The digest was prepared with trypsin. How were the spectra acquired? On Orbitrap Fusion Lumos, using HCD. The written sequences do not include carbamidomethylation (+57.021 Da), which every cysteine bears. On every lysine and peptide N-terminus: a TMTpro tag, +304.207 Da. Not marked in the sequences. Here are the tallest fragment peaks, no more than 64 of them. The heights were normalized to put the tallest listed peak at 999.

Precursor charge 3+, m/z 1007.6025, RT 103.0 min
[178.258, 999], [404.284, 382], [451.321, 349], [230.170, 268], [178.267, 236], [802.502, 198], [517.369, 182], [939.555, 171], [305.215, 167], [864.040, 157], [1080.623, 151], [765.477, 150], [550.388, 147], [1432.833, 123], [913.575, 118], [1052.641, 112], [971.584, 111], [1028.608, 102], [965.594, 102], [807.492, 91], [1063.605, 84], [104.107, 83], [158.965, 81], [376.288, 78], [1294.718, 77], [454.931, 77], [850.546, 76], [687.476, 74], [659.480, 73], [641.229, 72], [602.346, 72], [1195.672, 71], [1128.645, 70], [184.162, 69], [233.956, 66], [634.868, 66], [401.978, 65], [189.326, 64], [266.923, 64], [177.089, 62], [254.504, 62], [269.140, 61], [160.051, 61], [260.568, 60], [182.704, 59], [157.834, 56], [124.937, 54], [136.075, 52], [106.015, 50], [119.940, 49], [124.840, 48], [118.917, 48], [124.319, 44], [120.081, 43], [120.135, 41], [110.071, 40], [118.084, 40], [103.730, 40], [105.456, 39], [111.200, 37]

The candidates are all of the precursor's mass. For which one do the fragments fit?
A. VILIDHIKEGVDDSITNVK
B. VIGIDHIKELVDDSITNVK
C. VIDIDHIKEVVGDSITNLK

Answer: B
b and y ions matched to peaks: 13 for A, 17 for B and 3 for C.

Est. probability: 99%
Interpreted peaks:
451.321: y1
550.388: y2
765.477: y4
965.594: y6
1080.623: y7
1294.718: y9
404.284: b1
517.369: b2
687.476: b4
802.502: b5
939.555: b6
1052.641: b7
807.492: b9++
864.040: b10++
913.575: b11++
1028.608: b13++
1128.645: b15++
1063.605: y7-NH3
376.288: a1
659.480: a4
110.071: imm(H)
305.215: whole tag